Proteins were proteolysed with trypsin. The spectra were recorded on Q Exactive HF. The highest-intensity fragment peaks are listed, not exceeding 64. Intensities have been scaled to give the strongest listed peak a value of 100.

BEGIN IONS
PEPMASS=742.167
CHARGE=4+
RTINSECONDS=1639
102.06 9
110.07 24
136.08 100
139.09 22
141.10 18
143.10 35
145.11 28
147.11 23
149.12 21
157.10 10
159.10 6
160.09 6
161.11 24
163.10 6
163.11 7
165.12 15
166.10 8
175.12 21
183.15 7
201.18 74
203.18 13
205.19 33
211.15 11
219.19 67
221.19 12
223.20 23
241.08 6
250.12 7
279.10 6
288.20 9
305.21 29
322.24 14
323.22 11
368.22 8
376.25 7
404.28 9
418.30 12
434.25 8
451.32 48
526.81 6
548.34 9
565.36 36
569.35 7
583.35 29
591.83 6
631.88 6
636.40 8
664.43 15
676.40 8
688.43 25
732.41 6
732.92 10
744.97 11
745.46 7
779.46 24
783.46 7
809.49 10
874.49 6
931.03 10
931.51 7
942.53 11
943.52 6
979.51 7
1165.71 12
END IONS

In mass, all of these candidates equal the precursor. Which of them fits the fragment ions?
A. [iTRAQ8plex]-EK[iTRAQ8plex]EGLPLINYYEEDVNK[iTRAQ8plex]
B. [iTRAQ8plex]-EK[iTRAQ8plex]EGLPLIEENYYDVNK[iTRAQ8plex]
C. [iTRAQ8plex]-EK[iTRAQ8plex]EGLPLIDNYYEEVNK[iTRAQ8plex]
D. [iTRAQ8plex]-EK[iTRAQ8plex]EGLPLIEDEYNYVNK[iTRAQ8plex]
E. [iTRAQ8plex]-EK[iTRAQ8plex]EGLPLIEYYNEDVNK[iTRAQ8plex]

Candidate B: [iTRAQ8plex]-EK[iTRAQ8plex]EGLPLIEENYYDVNK[iTRAQ8plex]. In terms of matched b and y ions, the counts are 11 for A, 14 for B, 10 for C, 12 for D and 12 for E.

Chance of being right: 90%
Peak annotations:
451.32	y(1)
565.36	y(2)
664.43	y(3)
779.46	y(4)
942.53	y(5)
434.25	b(1)
526.81	b(4) 2+
1165.71	b(5)
583.35	b(5) 2+
631.88	b(6) 2+
688.43	b(7) 2+
744.97	b(8) 2+
809.49	b(9) 2+
931.03	b(11) 2+
548.34	y(2)-NH3
102.06	immonium E
136.08	immonium Y
305.21	cleaved tag